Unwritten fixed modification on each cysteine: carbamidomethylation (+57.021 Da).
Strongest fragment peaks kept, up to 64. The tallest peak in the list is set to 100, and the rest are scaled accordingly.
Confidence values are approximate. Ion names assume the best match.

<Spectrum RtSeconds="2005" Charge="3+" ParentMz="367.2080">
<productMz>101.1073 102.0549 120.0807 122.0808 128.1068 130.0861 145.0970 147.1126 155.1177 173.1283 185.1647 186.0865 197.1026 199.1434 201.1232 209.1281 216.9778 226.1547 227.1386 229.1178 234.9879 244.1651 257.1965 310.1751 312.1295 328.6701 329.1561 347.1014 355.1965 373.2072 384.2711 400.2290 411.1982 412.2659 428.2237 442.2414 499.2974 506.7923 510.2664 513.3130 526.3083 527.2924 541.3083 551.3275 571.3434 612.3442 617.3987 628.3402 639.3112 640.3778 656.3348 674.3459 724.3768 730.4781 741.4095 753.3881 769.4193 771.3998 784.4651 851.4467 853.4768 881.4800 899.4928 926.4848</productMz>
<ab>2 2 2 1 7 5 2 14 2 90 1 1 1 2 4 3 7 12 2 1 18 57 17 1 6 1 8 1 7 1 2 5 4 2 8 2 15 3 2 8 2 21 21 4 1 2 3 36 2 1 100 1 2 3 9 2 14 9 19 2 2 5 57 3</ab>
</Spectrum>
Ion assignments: {"147.1126": "y1", "244.1651": "y2", "373.2072": "y3", "571.3434": "y5", "784.4651": "y7", "899.4928": "y8", "506.7923": "y9++", "201.1232": "b2", "628.3402": "b6", "130.0861": "y1-NH3", "226.1547": "y2-H2O", "227.1386": "y2-NH3", "355.1965": "y3-H2O", "881.4800": "y8-H2O", "173.1283": "a2", "199.1434": "int VV", "229.1178": "int ID", "329.1561": "int DGR", "412.2659": "int GRVV", "428.2237": "int DGRV", "442.2414": "int IDGR", "101.1073": "immonium K", "102.0549": "immonium E"}
First choice: SIDGRVVEPK
Estimated probability: 0.99
Formula: C47H82N14O16 | Theoretical neutral mass: 1098.6033 Da | Precursor mass error: -1.0 ppm | Observed mass: 1098.602 Da | Order not shown by the fragments: G4-R5

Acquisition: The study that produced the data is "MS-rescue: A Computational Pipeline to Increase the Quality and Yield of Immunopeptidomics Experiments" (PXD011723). Taxon: Homo sapiens. Recorded for this sample: strain: Jurkat; material: cells; health: T-cell acute lymphoblastic leukemia; treatment: lysis with sodium deoxycholate; dose: 0.25% (w/v); extract: HLA class I immunoprecipitation (W6/32); fraction: pooled odd fractions. The samples were not digested with a protease. Recorded on Orbitrap Fusion Lumos.